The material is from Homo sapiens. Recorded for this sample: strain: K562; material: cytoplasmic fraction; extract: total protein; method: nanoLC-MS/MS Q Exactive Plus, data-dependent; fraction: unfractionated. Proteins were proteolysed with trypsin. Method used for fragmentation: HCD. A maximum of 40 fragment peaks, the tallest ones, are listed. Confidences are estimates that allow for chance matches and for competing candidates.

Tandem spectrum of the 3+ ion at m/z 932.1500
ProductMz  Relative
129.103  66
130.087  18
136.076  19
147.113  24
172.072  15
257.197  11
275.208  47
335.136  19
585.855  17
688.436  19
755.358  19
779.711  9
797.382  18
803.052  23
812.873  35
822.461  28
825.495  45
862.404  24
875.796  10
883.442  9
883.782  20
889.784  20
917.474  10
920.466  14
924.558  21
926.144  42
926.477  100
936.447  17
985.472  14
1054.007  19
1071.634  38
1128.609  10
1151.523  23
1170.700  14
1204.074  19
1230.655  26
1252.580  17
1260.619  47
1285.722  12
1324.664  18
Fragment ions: 147.113 y1 +K, 275.208 y2 +K, 688.436 y6, 825.495 y7 +H, 924.558 y8 +V, 1071.634 y9 +F, 1170.700 y10 +V, 585.855 y10^2, 1285.722 y11 +D, 822.461 y14^2 +TKE, 1128.609 y19^2, 1230.655 y21^2 +GF, 172.072 b2 +NG, 335.136 b3 +Y, 1151.523 b10, 1252.580 b11 +T, 755.358 b13^2 +KE, 812.873 b14^2 +D, 862.404 b15^2 +V, 985.472 b17^2 +FV, 1054.007 b18^2 +H, 1204.074 b21^2 +QTA, 1260.619 b22^2 +I, 1324.664 b23^2 +K, 129.103 y1-18, 130.087 y1-17, 257.197 y2-18, 926.144 precursor-18^3, 926.477 precursor-17^3, 136.076 imm. Y
Possible sequences:
#1 NGYGFINRNDTKEDVFVHQTAIKK [99%]
Chemical formula: C124H192N36O38
Precursor error: +3.0 ppm
Intensity explained: 85%
Backbone bonds with an ion: 14 of 23
Neutral mass: 2793.428 Da
Order taken from the database: N1-G2, G4-F5, I6-D10, K12-E13, Q19-A21